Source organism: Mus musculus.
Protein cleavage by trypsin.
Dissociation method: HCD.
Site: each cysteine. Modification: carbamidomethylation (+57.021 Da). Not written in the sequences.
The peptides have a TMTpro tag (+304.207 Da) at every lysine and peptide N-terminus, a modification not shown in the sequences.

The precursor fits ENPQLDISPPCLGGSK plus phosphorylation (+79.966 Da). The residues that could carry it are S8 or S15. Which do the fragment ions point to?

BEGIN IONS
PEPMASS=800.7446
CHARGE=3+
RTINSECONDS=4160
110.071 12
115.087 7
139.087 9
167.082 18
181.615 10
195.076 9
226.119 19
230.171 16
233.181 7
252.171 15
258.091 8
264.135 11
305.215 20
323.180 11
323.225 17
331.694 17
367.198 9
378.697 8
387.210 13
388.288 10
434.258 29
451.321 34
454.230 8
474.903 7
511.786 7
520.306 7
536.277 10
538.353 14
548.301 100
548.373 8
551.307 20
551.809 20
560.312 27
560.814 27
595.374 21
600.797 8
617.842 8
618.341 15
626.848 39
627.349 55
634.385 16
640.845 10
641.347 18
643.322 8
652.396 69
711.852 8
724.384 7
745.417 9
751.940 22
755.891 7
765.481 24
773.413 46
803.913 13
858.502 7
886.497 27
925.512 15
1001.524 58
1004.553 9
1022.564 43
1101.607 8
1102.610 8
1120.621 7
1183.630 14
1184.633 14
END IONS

Modified at S8: ENPQLDIS[+79.9663]PPCLGGSK. The ions y8(2+) at 560.312, y4 at 652.396 and y7 at 1022.564 fit S8 and not S15.

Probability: 99%
Identified fragments: {"548.30": "b2", "652.40": "y4", "1001.52": "b6", "627.35": "b3-18", "773.41": "b4", "1022.56": "y7", "451.32": "y1", "434.26": "b1", "560.81": "y8(2+)+i", "560.31": "y8(2+)", "886.50": "b5", "765.48": "y5", "595.37": "y3", "551.81": "y8-18(2+)+i", "551.31": "y8-18(2+)", "305.22": "tag ion", "226.12": "int(PQ)", "634.39": "y4-18", "925.51": "y6", "1184.63": "b8-98+i", "1183.63": "b8-98", "538.35": "y2", "1004.55": "y7-18", "745.42": "a4", "1102.61": "y8-18+i", "454.23": "int(PQLD)", "258.09": "int(PC)", "1101.61": "y8-18", "520.31": "a2", "858.50": "a5", "511.79": "y7(2+)"}